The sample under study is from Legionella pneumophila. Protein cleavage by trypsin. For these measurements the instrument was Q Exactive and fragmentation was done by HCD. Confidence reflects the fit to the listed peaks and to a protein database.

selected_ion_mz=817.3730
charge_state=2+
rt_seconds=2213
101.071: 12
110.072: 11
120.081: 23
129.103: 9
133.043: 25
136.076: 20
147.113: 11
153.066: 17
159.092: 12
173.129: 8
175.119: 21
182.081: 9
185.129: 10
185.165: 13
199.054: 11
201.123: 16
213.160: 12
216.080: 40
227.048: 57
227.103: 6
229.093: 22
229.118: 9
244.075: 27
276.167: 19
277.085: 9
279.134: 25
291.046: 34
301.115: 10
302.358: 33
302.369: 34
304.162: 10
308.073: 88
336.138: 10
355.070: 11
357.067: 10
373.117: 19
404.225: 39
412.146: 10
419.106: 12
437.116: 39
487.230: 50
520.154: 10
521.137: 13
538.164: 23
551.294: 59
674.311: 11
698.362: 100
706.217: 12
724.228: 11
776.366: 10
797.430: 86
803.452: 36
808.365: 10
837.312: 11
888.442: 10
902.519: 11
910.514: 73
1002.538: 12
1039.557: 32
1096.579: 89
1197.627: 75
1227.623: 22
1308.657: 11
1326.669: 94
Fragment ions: 175.119 y1 | 276.167 y2 | 404.225 y3 | 551.294 y4 | 698.362 y5 | 797.430 y6 | 910.514 y7 | 1039.557 y8 | 1096.579 y9 | 1197.627 y10 | 1326.669 y11 | 308.073 b2 | 437.116 b3 | 538.164 b4 | 724.228 b6 | 837.312 b7 | 1308.657 y11-H2O | 244.075 b2-CH4SO | 373.117 b3-CH4SO | 419.106 b3-H2O | 520.154 b4-H2O | 706.217 b6-H2O | 133.043 a1 | 808.365 precursor-H2O^2+ | 185.165 IV-CO internal | 213.160 IV internal | 277.085 M[Oxidation]E internal | 101.071 imm. Q | 120.081 imm. F
Putative peptide: C[Carbamidomethyl]M[Oxidation]ETGEIVFFQTR
Reliability: 99%
Theoretical neutral mass: 1632.7276 Da
Share of listed intensity explained: 63%
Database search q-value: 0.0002
Precursor neutral mass: 1632.731 Da
Order not shown by the fragments: C1-M2